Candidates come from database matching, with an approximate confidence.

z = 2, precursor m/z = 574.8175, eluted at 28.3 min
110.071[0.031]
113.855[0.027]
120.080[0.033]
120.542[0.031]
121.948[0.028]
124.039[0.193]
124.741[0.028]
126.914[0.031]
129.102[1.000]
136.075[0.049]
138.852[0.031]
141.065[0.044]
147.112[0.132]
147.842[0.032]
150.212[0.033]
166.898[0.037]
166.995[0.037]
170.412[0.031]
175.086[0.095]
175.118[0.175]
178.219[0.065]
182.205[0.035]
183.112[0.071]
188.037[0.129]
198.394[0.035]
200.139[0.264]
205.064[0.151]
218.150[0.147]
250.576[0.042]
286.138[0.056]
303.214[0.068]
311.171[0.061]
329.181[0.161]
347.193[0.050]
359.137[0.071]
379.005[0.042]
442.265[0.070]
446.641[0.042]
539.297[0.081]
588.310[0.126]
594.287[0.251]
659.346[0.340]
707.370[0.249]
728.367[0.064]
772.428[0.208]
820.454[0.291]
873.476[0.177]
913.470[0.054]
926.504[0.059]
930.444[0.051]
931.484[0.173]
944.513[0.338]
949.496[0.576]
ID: AKELLGW(+3.99)EAK
Match probability: 90%
Other contenders: -
Modified residues: oxidation to kynurenine on W7
Theoretical neutral mass: 1147.6237 Da
Share of listed intensity explained: 54%
Bond coverage: 8 of 9
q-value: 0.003
Protein's organism: Flavobacterium johnsoniae
Measured neutral mass: 1147.620 Da
Residues the ladder does not order: G6-W7
Marked peaks: 129.102 (y1-H2O) | 147.112 (y1) | 183.112 (b2-NH3) | 200.139 (b2) | 218.150 (y2) | 311.171 (b3-H2O) | 329.181 (b3) | 347.193 (y3) | 442.265 (b4) | 539.297 (y9++) | 594.287 (y5) | 707.370 (y6) | 820.454 (y7) | 913.470 (b8-H2O) | 931.484 (b8) | 949.496 (y8)

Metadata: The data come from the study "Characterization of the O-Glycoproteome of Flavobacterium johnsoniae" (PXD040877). The sample is from Flavobacterium johnsoniae UW101. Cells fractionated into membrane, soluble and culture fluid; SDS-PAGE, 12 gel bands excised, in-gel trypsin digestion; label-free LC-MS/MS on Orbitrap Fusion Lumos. Recorded for this sample: strain: UW101; extract: SDS-PAGE gel bands, trypsin digest. The proteins underwent trypsin digestion. Instrument | Orbitrap Fusion Lumos.